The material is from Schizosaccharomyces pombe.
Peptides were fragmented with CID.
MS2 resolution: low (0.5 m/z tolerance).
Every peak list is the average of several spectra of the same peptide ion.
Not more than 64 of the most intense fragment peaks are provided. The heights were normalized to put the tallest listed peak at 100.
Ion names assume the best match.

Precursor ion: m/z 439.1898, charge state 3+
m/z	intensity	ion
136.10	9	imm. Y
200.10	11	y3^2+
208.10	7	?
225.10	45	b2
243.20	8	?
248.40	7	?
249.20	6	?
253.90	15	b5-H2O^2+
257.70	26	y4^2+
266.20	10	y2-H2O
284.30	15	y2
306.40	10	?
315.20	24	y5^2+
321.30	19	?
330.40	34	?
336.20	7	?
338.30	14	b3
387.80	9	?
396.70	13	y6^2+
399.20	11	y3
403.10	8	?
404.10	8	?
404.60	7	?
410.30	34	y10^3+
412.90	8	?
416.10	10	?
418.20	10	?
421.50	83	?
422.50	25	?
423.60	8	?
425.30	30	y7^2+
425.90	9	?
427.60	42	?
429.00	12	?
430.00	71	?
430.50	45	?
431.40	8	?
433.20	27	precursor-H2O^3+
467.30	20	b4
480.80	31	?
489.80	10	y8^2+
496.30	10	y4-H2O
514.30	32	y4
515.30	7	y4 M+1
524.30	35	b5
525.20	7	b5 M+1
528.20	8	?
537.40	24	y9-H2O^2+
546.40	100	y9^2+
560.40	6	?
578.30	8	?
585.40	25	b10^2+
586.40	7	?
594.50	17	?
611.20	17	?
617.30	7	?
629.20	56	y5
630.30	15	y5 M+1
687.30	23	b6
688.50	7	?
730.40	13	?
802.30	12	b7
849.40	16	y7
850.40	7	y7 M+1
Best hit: SHLEGYDDDHK
Chance of being right: 99%
Other possibilities: -
Elemental formula: C55H78N16O22
Bond coverage: 10 of 10
Organism: Schizosaccharomyces pombe
Residues the ladder does not order: none